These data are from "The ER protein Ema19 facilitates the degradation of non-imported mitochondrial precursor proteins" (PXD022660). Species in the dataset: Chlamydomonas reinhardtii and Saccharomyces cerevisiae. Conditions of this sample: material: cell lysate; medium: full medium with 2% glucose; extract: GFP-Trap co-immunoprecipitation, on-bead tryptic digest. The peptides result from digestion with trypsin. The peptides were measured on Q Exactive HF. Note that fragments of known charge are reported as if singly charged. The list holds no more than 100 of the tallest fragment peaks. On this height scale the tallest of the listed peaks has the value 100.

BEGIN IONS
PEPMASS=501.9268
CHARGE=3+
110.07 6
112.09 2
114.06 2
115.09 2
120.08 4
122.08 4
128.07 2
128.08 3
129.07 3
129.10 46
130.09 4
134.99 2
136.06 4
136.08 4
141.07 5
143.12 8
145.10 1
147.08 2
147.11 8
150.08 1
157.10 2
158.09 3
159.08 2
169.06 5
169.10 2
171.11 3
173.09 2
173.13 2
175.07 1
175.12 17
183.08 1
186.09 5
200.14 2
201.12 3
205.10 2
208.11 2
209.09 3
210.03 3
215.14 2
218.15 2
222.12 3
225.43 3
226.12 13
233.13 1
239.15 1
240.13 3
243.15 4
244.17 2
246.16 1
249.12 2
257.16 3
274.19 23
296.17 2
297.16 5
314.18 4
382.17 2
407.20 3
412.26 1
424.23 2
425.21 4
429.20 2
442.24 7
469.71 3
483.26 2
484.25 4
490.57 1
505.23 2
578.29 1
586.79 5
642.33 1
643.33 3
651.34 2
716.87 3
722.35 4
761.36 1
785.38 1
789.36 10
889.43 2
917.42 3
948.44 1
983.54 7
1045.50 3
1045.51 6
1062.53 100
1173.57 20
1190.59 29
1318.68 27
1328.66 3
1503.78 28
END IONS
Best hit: ANKQPYNREEVR, probability 99%
Mods: none | Monoisotopic mass: 1502.7590 Da | Explained intensity: 62% | Bonds covered: 6 of 11 | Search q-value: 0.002 | Organism: Saccharomyces cerevisiae | Measured neutral mass: 1502.759 Da
Fragment ions:
112.09: imm R-NH3
136.08: imm Y
158.09: a(2)
169.06: b(2)-NH3
175.12: y(1)
186.09: b(2)
226.12: QP internal
243.15: NK internal
257.16: y(2)-NH3
274.19: y(2)
296.17: b(3)-H2O
297.16: b(3)-NH3
314.18: b(3)
424.23: b(4)-H2O
425.21: b(4)-NH3
442.24: b(4)
586.79: y(9)-H2O^2
651.34: y(10)-NH3^2
716.87: y(11)^2
785.38: y(6)-NH3
789.36: PYNREE internal
948.44: y(7)-NH3
1045.51: y(8)-NH3
1062.53: y(8)
1173.57: y(9)-NH3
1190.59: y(9)
1318.68: y(10)
1503.78: parent